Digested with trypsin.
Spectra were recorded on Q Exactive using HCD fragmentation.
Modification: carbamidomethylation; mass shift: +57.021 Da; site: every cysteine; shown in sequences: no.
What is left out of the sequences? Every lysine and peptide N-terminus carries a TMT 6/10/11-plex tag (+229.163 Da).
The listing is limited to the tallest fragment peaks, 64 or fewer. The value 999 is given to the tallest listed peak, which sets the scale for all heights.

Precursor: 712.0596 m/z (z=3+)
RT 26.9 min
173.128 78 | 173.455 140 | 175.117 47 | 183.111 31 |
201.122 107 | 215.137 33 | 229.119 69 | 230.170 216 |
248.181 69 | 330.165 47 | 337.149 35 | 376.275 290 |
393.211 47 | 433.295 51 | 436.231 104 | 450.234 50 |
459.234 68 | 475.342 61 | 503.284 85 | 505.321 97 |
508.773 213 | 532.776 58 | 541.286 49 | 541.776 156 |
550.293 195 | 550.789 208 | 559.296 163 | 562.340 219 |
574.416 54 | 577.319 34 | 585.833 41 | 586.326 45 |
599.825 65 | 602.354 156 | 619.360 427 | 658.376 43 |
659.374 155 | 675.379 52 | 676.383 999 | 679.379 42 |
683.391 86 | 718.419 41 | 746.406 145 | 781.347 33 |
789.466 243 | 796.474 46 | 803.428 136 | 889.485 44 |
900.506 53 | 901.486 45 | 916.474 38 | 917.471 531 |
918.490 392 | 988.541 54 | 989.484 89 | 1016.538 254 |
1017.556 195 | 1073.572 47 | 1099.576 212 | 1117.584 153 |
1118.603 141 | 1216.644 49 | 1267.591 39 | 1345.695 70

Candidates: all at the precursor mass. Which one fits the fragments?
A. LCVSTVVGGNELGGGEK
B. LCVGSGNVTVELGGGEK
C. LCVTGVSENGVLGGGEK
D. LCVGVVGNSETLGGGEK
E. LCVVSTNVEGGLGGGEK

B.

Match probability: 99%
Fragment annotation: internal VT-CO (173.128) | internal VT-H2O (183.111) | internal VT (201.122) | internal VE (229.119) | tag ion (230.170) | internal TVE (330.165) | y1 (376.275) | b2 (503.284) | y2 (505.321) | y3 (562.340) | b3 (602.354) | y4 (619.360) | y5-H2O (658.376) | b4 (659.374) | y5 (676.383) | b5 (746.406) | y6 (789.466) | b6 (803.428) | y7-H2O (900.506) | y7-NH3 (901.486) | b7 (917.471) | a8 (988.541) | b8 (1016.538) | b9-H2O (1099.576) | b9 (1117.584) | b10 (1216.644) | b11 (1345.695)